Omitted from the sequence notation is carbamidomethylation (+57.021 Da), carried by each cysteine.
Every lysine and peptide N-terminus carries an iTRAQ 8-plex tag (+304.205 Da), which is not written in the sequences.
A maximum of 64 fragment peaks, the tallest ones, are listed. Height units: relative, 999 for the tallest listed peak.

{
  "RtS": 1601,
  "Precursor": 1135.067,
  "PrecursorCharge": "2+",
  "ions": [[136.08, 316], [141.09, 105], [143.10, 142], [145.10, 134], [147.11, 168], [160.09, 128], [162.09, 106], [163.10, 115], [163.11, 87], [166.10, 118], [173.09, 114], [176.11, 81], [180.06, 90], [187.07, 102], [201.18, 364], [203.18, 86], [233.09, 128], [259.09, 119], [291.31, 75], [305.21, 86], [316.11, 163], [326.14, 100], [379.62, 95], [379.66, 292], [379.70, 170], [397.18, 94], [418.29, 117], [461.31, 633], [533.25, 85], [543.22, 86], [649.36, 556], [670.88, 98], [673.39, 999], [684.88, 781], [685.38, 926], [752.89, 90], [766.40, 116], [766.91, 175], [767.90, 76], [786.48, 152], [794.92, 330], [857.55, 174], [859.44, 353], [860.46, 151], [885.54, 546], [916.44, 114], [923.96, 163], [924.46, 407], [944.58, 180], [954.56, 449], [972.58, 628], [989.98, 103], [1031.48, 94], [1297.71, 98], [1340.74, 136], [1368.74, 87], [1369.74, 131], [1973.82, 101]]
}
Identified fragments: 461.31 b1, 673.39 b3, 786.48 b4, 885.54 b5, 972.58 b6, 1297.71 b10, 649.36 b10^2, 1368.74 b11, 684.88 b11^2, 766.40 b12^2, 794.92 b13^2, 859.44 b14^2, 923.96 b15^2, 173.09 y2-18, 954.56 b6-18, 1031.48 b17-17^2, 857.55 a5, 944.58 a6, 187.07 int GE, 233.09 int MT, 259.09 int EE, 316.11 int GEE, 326.14 int PGGN, 397.18 int PGGNA, 136.08 immonium Y, 305.21 tag ion, 685.38 b11^2 13C, 766.91 b12^2 13C, 1369.74 b11 13C
Hits:
1. RPDIVSPGGNAYGEEMTAT, probable
Mods: only the fixed ones
Source protein: Allophycocyanin alpha chain (apcA, B0JRU9)
Position in protein: 62-80
Species: Microcystis aeruginosa
Stretches of unproven order: P2-D3, P7-N10, M16-T19

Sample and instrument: Sample from Microcystis aeruginosa. Enzyme used for proteolysis: trypsin. The instrument was Q Exactive HF, and the fragmentation method was HCD.